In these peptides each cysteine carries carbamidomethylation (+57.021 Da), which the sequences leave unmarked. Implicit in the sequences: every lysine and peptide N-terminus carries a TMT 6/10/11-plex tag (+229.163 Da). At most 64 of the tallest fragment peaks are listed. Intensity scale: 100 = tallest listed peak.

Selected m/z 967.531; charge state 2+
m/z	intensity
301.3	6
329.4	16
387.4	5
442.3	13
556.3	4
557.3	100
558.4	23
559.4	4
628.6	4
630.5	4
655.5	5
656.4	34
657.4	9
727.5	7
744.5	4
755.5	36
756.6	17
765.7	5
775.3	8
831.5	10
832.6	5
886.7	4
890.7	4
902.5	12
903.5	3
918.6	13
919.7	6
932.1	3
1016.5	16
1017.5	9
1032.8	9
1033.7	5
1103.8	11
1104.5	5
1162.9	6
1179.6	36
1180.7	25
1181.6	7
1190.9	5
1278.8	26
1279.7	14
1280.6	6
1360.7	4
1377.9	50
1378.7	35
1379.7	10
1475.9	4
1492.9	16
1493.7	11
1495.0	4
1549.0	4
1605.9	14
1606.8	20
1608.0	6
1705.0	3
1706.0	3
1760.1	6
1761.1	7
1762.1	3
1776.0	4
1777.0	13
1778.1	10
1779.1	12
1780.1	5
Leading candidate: VLDVVYNASNNELVR
Confidence: 99%
Monoisotopic mass: 1933.0472 Da
Share of listed intensity explained: 76%
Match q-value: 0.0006
Species: Pelagomonas calceolata
Observed mass: 1933.047 Da
Peak labels:
301.3	a1
329.4	b1
387.4	y3
442.3	b2
557.3	b3
558.4	b3 13C
630.5	y5
656.4	b4
657.4	b4 13C
744.5	y6
755.5	b5
756.6	b5 13C
831.5	y7
832.6	y7 13C
902.5	y8
903.5	y8 13C
918.6	b6
919.7	b6 13C
1016.5	y9
1017.5	y9 13C
1032.8	b7
1033.7	b7 13C
1103.8	b8
1179.6	y10
1180.7	y10 13C
1278.8	y11
1279.7	y11 13C
1360.7	y12-NH3
1377.9	y12
1378.7	y12 13C
1492.9	y13
1605.9	y14
1760.1	b14
1761.1	b14 13C

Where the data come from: Biological source: Pelagomonas calceolata. Digestion was done with trypsin. Instrument used: LTQ Orbitrap Velos. Fragmentation used: CID. The fragment scans are low resolution (about ±0.5 m/z).